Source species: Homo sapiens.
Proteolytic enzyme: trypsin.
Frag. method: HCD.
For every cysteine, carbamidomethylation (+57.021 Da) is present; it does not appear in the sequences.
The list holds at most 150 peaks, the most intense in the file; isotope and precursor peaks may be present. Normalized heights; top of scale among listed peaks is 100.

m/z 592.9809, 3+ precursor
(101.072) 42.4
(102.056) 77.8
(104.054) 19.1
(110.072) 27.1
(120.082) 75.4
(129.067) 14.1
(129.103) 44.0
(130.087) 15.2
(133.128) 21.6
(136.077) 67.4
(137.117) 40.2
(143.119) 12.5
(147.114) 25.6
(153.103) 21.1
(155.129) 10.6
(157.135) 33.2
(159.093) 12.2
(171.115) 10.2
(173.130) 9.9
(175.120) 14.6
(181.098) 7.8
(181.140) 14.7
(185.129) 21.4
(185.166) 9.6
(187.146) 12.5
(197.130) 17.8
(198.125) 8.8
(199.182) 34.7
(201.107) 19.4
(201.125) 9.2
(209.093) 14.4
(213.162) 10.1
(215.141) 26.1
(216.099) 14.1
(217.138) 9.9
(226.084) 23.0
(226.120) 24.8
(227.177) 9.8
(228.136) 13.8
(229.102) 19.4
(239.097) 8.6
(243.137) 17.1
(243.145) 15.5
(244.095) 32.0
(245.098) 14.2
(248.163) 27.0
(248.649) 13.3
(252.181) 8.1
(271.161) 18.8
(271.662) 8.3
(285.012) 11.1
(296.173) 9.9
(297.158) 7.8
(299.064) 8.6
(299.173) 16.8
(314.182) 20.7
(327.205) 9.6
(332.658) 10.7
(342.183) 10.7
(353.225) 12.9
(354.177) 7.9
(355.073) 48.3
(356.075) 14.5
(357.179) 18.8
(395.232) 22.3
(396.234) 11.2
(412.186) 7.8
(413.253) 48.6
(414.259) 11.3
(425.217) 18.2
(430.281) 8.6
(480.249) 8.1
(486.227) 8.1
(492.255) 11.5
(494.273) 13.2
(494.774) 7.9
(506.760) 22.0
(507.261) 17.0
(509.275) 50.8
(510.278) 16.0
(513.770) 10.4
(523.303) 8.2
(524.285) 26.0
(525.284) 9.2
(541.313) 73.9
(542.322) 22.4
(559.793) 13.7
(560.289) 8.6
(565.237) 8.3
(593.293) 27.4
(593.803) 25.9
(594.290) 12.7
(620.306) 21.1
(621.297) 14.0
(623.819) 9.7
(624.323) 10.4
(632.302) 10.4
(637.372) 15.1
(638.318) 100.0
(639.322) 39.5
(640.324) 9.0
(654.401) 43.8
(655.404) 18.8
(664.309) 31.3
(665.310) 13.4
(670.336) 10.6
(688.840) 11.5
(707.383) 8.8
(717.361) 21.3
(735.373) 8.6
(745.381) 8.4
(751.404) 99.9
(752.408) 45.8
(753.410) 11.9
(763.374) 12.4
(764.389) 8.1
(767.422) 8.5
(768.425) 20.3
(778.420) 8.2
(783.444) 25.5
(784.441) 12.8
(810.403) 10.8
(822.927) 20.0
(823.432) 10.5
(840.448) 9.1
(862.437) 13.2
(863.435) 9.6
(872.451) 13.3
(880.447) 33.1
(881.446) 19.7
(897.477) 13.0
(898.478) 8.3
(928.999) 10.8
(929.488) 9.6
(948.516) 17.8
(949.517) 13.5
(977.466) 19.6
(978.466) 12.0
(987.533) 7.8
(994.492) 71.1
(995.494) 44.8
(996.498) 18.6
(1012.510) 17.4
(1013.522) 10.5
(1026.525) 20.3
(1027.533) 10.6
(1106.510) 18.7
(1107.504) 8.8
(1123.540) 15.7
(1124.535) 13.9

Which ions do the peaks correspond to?
imm Q (101.07); imm E (102.06); imm F (120.08); y1-H2O (129.10); y1-NH3 (130.09); internal AV-CO (143.12); y1 (147.11); internal AV (171.12); b4-H2O++ (198.13); internal LE-CO (215.14); internal EN-CO (216.10); internal EN-H2O (226.08); b2-NH3 (226.12); internal VQ (228.14); internal LE (243.14); b2 (243.15); internal EN (244.10); y2 (248.16); b5++ (271.16); b5++ 13C (271.66); b3-H2O (296.17); b3-NH3 (297.16); internal AVQ (299.17); b3 (314.18); internal LEN (357.18); y3 (395.23); y3 13C (396.23); b4 (413.25); b4 13C (414.26); y4-NH3 (492.26); y4 (509.28); y4 13C (510.28); b9++ (513.77); b5-H2O (523.30); b5-NH3 (524.29); b5-NH3 13C (525.28); b5 (541.31); b5 13C (542.32); y5-H2O (620.31); y5-NH3 (621.30); b6-NH3 (637.37); y5 (638.32); y5 13C (639.32); y5 13C2 (640.32); b6 (654.40); b6 13C (655.40); y6 (751.40); y6 13C (752.41); y6 13C2 (753.41); b7 (783.44); b7 13C (784.44); y7-H2O (862.44); y7-H2O 13C (863.44); y7 (880.45); y7 13C (881.45); b8 (897.48); b8 13C (898.48); y8-NH3 (977.47); y8-NH3 13C (978.47); y8 (994.49); y8 13C (995.49); y8 13C2 (996.50); b9 (1026.53); b9 13C (1027.53); y9-NH3 (1106.51); y9-NH3 13C (1107.50); y9 (1123.54); y9 13C (1124.54)

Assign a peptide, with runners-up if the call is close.
NKAVQLENELENFTK [very strong]